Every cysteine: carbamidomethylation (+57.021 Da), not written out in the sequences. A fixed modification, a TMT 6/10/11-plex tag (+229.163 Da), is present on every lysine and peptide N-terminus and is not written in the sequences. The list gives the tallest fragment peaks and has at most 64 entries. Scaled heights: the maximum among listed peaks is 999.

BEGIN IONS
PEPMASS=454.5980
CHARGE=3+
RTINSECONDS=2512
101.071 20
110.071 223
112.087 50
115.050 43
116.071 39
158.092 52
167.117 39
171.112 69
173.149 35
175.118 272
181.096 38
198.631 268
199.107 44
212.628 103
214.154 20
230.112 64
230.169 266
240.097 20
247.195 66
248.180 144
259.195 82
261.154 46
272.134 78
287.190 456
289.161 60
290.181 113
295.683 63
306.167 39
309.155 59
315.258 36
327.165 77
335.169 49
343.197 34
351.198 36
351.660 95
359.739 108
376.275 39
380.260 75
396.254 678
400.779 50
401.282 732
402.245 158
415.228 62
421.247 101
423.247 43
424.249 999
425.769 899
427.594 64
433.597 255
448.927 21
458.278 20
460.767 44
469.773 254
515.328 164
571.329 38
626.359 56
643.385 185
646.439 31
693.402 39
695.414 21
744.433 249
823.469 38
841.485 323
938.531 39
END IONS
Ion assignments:
175.118: y1 +R
289.161: y2 +N
402.245: y3 +L
515.328: y4 +I
643.385: y5 +Q
744.433: y6 +T
841.485: y7 +P
421.247: y7^2
938.531: y8 +P
469.773: y8^2
287.190: b1 +G
424.249: b2 +H
212.628: b2^2
261.154: b3^2 +P
158.092: y1-NH3
272.134: y2-NH3
626.359: y5-NH3
823.469: y7-H2O
460.767: y8-H2O^2
351.198: b5-H2O^2
415.228: b6-H2O^2
259.195: a1
396.254: a2
448.927: precursor-NH3^3
171.112: int(PT-CO)
181.096: int(PT-H2O)
199.107: int(PT)
230.112: int(TQ)
309.155: int(PTQ-H2O)
327.165: int(PTQ)
343.197: int(TQI)
101.071: immonium Q
110.071: immonium H
112.087: immonium R-NH3
230.169: tag ion
Rank 1: GHPPTQILNR
Match confidence: 0.99
Mods: only the fixed ones | Formula: C57[13C]4H101N18[15N]O16 | Monoisotopic mass: 1360.7778 Da | Backbone bonds with an ion: 9 of 9 | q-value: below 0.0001 | From protein: OTU domain-containing protein 4 (Otud4, B2RRE7) | Residues: 955-964

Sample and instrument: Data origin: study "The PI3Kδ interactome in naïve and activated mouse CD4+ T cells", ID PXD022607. The origin of the sample is Mus musculus. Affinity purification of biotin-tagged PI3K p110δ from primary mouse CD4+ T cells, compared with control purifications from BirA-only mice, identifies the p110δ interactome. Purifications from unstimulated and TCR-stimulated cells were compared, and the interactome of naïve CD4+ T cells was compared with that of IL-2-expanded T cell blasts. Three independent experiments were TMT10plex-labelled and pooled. Conditions of this sample: material: CD4+ T cell blasts; extract: streptavidin affinity purification; mixed: p110δ-AviTag vs control pull-down, unstimulated vs TCR-stimulated. Proteins were digested with trypsin. Instrument = Q Exactive Plus; fragmentation = HCD.